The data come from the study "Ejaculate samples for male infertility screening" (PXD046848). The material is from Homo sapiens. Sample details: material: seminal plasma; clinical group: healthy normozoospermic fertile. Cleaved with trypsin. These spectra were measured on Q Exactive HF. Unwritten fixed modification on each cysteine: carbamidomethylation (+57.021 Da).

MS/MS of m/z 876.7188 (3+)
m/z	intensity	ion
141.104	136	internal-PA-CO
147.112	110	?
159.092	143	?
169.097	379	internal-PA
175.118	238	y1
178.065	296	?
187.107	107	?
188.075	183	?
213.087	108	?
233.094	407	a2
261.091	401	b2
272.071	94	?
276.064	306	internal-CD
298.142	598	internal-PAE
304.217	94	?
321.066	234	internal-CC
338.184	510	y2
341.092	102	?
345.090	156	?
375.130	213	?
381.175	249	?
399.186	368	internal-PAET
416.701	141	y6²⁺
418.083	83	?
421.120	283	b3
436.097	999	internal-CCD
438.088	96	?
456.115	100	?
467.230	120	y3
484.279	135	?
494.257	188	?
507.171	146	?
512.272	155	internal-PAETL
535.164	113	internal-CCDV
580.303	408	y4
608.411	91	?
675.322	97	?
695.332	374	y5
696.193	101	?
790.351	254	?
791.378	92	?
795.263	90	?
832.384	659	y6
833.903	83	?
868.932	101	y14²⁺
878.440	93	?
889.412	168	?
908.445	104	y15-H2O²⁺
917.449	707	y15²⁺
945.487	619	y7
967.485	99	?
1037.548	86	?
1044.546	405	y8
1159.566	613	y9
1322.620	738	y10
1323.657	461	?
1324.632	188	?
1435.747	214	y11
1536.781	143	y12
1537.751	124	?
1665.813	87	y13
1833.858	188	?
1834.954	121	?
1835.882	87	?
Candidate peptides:
* MECCDVPAETLYDVLHDIEYR, near certain
Mods: only the fixed ones; Precursor mass error: +0.1 ppm; Share of listed intensity explained: 68%; From protein: START domain-containing protein 10 (STARD10, Q9Y365); Protein positions: 72-92; Species: Homo sapiens; Measured neutral mass: 2627.135 Da; Order not fixed by the main ion series: M1-E2, C4-V6